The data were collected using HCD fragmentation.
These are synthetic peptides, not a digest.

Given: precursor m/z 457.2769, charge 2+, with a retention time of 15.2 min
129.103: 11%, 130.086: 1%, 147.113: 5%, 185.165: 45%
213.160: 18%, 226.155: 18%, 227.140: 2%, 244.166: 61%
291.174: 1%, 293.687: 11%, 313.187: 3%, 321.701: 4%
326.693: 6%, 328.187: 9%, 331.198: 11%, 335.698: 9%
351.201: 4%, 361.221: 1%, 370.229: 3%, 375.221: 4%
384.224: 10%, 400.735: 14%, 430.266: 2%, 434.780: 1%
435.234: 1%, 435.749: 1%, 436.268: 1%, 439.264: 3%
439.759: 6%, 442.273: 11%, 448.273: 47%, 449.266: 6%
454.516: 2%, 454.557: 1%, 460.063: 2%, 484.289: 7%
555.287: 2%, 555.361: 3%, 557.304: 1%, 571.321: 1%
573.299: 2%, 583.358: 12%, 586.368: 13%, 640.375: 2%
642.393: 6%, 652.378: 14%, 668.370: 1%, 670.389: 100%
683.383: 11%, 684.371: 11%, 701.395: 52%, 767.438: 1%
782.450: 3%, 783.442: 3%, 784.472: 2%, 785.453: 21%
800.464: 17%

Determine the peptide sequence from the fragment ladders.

Precursor m/z 457.2769 at 2+ works out to 912.539 Da neutral mass.

y series, C-terminal end first, starting from the mass of water plus a proton (19.018):
y1 147.113: +128.095 = K
y2 244.166: +97.053 = P
y3 331.198: +87.032 = S
y4 430.266: +99.068 = V
y5 586.368: +156.102 = R
y6 701.395: +115.027 = D
y7 800.464: +99.069 = V
Subtract the last y ion from the whole peptide (MH+): 113.08 = L/I

b series, N-terminal end first, starting from the mass of a proton (1.007):
b2 213.160: +212.153 = possibly L/I + V
b3 328.187: +115.027 = D
b4 484.289: +156.102 = R
b5 583.358: +99.069 = V
b6 670.389: +87.031 = S
b7 767.438: +97.049 = P
Final b -> MH+ less water: 128.10 = K

LVDRVSPK matches; calculated mass 912.539 Da. The masses do not tell L from I, so that choice is not read from the ladders.

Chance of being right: 0.99
Marked peaks:
* 147.113 = y1
* 244.166 = y2
* 331.198 = y3
* 430.266 = y4
* 586.368 = y5
* 293.687 = y5++
* 701.395 = y6
* 351.201 = y6++
* 800.464 = y7
* 400.735 = y7++
* 213.160 = b2
* 328.187 = b3
* 484.289 = b4
* 583.358 = b5
* 670.389 = b6
* 335.698 = b6++
* 767.438 = b7
* 384.224 = b7++
* 129.103 = y1-H2O
* 130.086 = y1-NH3
* 226.155 = y2-H2O
* 227.140 = y2-NH3
* 313.187 = y3-H2O
* 683.383 = y6-H2O
* 684.371 = y6-NH3
* 782.450 = y7-H2O
* 783.442 = y7-NH3
* 652.378 = b6-H2O
* 326.693 = b6-H2O++
* 375.221 = b7-H2O++
* 185.165 = a2
* 555.361 = a5
* 642.393 = a6
* 448.273 = precursor-H2O++